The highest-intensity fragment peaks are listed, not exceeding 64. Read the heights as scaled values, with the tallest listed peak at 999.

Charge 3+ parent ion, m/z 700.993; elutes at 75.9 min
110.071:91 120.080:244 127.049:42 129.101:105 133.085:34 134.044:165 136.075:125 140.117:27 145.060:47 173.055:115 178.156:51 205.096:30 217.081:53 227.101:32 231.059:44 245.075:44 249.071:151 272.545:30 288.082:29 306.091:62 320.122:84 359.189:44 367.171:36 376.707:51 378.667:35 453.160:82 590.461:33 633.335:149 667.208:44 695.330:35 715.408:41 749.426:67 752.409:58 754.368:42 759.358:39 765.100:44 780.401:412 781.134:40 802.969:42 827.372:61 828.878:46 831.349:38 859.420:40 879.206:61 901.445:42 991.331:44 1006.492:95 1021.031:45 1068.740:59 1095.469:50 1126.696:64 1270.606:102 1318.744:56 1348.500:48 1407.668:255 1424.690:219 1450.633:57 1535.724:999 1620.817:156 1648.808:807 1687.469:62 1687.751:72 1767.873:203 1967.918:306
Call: DIRTFFPEYTHQLFGDD
Probability: 99%
PTMs: none | Molecular formula: C97H133N23O30 | Monoisotopic mass: 2099.9589 Da | Bond coverage: 10 of 16 | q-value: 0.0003 | From protein: Histone acetyltransferase type B catalytic subunit (HAT1, A0A3S5ZPM2) | Residues: 76-92 | Taxon: Bos taurus | Measured neutral mass: 2099.957 Da | Order not fixed by the main ion series: D1-F5, P7-E8, Y9-T10
Peaks accounted for: y1 (134.044), y2 (249.071), y3 (306.091), y4 (453.160), y9 (1095.469), b5 (633.335), b6 (780.401), b8 (1006.492), b10 (1270.606), b11 (1407.668), b12 (1535.724), b13 (1648.808), b16 (1967.918), y2-H2O (231.059), y3-H2O (288.082), y12-H2O (1450.633), b12-H2O++ (759.358), a6 (752.409), a13 (1620.817), GD-CO internal (145.060), GD internal (173.055), FG internal (205.096), PE internal (227.101), FGD internal (320.122), THQ internal (367.171), imm H (110.071), imm F (120.080), imm Y (136.075)

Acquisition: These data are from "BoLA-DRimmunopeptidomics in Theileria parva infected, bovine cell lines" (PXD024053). Organism of origin: Bos taurus. Cell lysis, BoLA-I depletion then BoLA-DR immunoaffinity capture (ILA-21), acid elution, RP-HPLC fractionation with odd/even pooling; nanoLC-MS/MS on PepMap C18, HCD top20 on Orbitrap Fusion Lumos or Q Exactive HF-X. Enzyme field: none; sample not digested.